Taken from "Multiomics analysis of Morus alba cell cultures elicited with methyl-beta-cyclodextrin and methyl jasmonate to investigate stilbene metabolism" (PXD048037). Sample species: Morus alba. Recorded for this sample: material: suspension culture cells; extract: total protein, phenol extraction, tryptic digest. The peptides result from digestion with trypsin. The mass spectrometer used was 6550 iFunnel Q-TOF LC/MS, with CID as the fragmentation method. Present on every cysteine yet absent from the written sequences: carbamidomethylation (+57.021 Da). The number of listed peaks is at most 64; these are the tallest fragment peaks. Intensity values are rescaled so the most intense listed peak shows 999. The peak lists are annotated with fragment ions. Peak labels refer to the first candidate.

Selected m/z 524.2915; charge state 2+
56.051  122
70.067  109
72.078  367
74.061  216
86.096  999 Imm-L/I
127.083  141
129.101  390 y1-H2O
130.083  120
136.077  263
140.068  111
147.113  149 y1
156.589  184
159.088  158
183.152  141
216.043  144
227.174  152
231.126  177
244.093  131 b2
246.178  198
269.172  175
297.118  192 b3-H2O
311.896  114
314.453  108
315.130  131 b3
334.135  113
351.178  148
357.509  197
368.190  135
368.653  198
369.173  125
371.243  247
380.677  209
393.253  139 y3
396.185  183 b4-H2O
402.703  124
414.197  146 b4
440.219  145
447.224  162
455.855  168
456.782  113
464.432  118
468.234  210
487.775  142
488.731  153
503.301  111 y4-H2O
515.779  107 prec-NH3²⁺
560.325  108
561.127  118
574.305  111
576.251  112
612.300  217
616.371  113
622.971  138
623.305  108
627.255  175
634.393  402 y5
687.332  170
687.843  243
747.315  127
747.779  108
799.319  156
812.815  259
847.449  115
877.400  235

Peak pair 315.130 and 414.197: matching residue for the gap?
The match is valine (V): gap 99.067, residue mass 99.068.

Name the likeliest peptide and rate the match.
ENAVLQFVK
Est. probability: 90%

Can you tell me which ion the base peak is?
m/z 86.096 is labelled Imm-L/I, which refers to the immonium ion of leucine or isoleucine.

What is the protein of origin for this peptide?
Cysteine proteinase inhibitor (L484_004721, W9RU19, Morus notabilis), residues 33 to 41.

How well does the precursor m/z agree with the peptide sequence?
A theoretical m/z of 524.2953 puts the error at -7.2 ppm.

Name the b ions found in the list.
b2, b3 and b4.